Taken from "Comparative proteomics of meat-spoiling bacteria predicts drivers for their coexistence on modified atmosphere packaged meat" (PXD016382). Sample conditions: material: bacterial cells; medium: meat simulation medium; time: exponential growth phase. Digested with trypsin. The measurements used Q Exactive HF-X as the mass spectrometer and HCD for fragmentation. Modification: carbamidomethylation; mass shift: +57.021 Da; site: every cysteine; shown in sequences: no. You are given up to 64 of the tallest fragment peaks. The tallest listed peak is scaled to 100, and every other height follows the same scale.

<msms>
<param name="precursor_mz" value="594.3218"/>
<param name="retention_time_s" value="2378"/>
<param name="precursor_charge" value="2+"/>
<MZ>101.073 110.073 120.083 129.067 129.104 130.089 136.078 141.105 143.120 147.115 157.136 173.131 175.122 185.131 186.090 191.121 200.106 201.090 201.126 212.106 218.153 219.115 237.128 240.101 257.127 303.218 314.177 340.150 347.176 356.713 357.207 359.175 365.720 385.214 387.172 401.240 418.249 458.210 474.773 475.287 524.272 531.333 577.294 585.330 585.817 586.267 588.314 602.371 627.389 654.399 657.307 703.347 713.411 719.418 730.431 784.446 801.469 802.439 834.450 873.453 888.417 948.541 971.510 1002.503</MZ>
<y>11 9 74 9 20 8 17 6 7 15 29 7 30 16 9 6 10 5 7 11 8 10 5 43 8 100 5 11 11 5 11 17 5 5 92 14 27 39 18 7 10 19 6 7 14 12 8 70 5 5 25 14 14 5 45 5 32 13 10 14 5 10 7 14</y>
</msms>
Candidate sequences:
1. (pyro)-QQFAQAIDKR (prob. 99%)
Modified residues: cyclisation to pyroglutamate on the N-terminus | Formula: C52H82N16O16 | Calculated monoisotopic mass: 1186.6095 Da | Error: +16.5 ppm | Share of listed intensity explained: 73% | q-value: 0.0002 | Observed mass: 1186.629 Da | Order taken from the database: Q1-Q2
Assigned peaks: 101.07 -> Q immonium, 120.08 -> F immonium, 157.14 -> internal AI-CO, 175.12 -> y1, 185.13 -> internal AI, 191.12 -> internal FA-CO, 200.11 -> internal AQ, 212.11 -> a2, 219.12 -> internal FA, 240.10 -> b2, 303.22 -> y2, 347.18 -> internal QFA, 356.71 -> y6-H2O²⁺, 357.21 -> y6-NH3²⁺, 359.18 -> a3, 365.72 -> y6²⁺, 387.17 -> b3, 401.24 -> y7²⁺, 418.25 -> y3, 458.21 -> b4, 474.77 -> y8²⁺, 531.33 -> y4, 586.27 -> b5, 602.37 -> y5, 657.31 -> b6, 713.41 -> y6-NH3, 730.43 -> y6, 784.45 -> y7-NH3, 801.47 -> y7, 948.54 -> y8